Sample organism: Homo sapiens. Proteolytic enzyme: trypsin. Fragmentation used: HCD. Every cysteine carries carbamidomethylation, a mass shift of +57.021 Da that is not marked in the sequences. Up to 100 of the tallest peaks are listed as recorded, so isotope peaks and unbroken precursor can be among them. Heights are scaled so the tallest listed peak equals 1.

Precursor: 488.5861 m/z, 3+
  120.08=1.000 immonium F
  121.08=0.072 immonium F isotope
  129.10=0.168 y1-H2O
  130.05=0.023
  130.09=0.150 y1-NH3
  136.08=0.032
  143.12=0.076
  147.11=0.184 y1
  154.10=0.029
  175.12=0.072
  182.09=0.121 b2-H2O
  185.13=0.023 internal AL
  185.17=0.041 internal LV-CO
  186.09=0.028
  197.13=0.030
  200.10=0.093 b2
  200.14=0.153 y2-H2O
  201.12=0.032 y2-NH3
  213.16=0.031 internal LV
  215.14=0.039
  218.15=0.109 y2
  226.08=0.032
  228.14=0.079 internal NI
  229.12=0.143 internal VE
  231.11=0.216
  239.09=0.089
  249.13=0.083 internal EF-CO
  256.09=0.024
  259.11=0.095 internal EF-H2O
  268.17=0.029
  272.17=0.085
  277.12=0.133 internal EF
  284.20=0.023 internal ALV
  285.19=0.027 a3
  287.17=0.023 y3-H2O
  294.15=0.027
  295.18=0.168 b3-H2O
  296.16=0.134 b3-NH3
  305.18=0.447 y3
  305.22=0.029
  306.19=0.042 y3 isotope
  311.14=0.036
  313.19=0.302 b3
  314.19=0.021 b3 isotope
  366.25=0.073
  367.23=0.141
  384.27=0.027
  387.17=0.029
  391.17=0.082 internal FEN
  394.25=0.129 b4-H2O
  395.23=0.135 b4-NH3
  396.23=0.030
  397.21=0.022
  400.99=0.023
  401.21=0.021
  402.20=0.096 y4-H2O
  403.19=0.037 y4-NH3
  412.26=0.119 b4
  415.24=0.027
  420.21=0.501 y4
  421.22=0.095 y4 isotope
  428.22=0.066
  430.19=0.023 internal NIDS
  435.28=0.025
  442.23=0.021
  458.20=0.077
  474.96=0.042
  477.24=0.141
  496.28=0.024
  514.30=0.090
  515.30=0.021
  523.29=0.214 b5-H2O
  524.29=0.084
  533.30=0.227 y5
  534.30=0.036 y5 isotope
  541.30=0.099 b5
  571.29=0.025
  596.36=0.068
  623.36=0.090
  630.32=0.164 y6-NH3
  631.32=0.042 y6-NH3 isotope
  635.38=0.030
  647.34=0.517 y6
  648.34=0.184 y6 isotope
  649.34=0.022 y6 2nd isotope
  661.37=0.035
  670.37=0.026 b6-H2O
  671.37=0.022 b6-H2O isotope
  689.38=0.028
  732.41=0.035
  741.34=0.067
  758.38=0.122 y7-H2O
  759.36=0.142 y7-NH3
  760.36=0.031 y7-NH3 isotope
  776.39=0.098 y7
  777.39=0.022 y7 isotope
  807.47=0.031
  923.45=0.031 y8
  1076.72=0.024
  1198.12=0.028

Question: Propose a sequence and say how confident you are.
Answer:
- QALVEFENIDSAK (prob. 99%)

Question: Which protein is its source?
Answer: Heterogeneous nuclear ribonucleoprotein L-like (HNRNPLL, Q8WVV9), residues 113 to 125.